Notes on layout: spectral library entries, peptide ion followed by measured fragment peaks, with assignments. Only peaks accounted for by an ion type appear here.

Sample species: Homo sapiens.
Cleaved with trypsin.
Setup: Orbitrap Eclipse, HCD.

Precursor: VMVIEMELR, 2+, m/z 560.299
84.045 (int. 0.26) (Imm-E-H2O),
86.097 (int. 1.00) (Imm-L/I),
102.056 (int. 0.19) (Imm-E),
203.124 (int. 0.70) (a2),
231.119 (int. 0.58) (b2),
288.208 (int. 0.16) (y2),
330.189 (int. 0.24) (b3),
548.292 (int. 0.17) (y4),
677.337 (int. 0.37) (y5),
790.419 (int. 0.68) (y6),
889.493 (int. 0.69) (y7)
Match confidence: 0.99

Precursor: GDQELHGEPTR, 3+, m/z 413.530
86.096 (int. 0.21) (Imm-L/I),
101.071 (int. 0.21) (Imm-Q),
110.071 (int. 1.00) (Imm-H),
145.060 (int. 0.21) (a2),
158.092 (int. 0.13) (y1-NH3),
173.055 (int. 0.33) (b2),
175.118 (int. 0.72) (y1),
199.107 (int. 0.13) (PT internal),
348.675 (int. 0.54) (y6^2),
373.219 (int. 0.60) (y3),
405.217 (int. 0.30) (y7^2),
407.528 (int. 0.17) (parent-H2O^3),
469.737 (int. 0.32) (y8^2),
524.762 (int. 0.21) (y9-H2O^2),
525.255 (int. 0.78) (y9-NH3^2),
533.767 (int. 0.68) (y9^2),
559.283 (int. 0.85) (y5),
696.341 (int. 0.22) (y6)
Match confidence: 0.99

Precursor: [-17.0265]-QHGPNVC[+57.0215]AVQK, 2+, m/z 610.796
110.071 (int. 0.13) (Imm-H),
129.102 (int. 0.43) (y1-H2O),
130.086 (int. 0.16) (y1-NH3),
147.112 (int. 0.27) (y1),
212.102 (int. 0.13) (PN internal),
221.103 (int. 0.47) (a2),
249.098 (int. 1.00) (b2),
257.161 (int. 0.27) (y2-H2O),
258.145 (int. 0.34) (y2-NH3),
275.171 (int. 0.19) (y2),
306.119 (int. 0.38) (b3),
517.216 (int. 0.39) (b5),
588.287 (int. 0.20) (y5-NH3),
601.793 (int. 0.18) (parent-H2O^2),
602.287 (int. 0.21) (parent-NH3^2),
605.307 (int. 0.22) (y5),
616.282 (int. 0.35) (b6),
776.316 (int. 0.15) (b7),
847.353 (int. 0.27) (b8),
915.467 (int. 0.23) (y8),
946.422 (int. 0.18) (b9),
972.493 (int. 0.34) (y9)
Match confidence: 0.99